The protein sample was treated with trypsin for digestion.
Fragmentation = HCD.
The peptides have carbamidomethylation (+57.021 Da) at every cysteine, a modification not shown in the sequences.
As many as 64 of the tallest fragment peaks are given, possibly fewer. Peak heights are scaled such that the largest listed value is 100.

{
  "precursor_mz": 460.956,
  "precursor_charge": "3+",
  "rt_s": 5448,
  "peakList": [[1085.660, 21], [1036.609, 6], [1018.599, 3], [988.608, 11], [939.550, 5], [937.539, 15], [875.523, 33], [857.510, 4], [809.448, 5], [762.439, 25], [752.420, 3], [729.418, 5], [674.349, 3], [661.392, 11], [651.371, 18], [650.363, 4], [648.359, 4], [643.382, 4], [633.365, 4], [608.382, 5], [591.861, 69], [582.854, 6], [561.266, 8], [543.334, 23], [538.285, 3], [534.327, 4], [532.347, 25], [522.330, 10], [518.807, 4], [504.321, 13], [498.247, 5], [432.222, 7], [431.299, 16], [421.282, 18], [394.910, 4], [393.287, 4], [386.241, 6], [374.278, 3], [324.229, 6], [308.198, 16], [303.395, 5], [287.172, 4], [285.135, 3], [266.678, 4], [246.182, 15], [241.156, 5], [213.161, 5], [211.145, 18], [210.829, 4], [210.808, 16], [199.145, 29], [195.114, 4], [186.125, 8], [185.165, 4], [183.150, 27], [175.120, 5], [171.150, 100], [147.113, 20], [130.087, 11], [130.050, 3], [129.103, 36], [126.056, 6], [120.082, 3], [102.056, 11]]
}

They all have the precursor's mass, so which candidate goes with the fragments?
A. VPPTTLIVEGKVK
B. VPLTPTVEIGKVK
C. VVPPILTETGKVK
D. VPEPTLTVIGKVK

Option: C; peptide: VVPPILTETGKVK. b and y ions that find a matching peak: 4 for A, 4 for B, 14 for C and 4 for D.

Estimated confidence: 99%
Fragment annotation: 102.056 [Imm-E], 129.103 [y1-H2O], 130.087 [y1-NH3], 147.113 [y1], 171.150 [a2], 183.150 [PI-CO internal], 186.125 [GK internal], 195.114 [PP internal], 199.145 [b2], 211.145 [PI internal], 246.182 [y2], 266.678 [y5++], 287.172 [TGK internal], 308.198 [PPI internal], 324.229 [PIL internal], 374.278 [y3], 386.241 [TGKV internal], 394.910 [y11+++], 421.282 [PPIL internal], 431.299 [y4], 522.330 [PPILT internal], 532.347 [y5], 534.327 [y10-H2O++], 543.334 [y10++], 582.854 [y11-H2O++], 591.861 [y11++], 643.382 [y6-H2O], 651.371 [PPILTE internal], 661.392 [y6], 762.439 [y7], 857.510 [y8-H2O], 875.523 [y8], 988.608 [y9], 1085.660 [y10]
Probably co-isolated: FHNVPLLEGAER, 3+, precursor 461.25. Ions: 175.120 [y1], 285.135 [b2], 432.222 [y4], 498.247 [b4], 561.266 [y5], 674.349 [y6]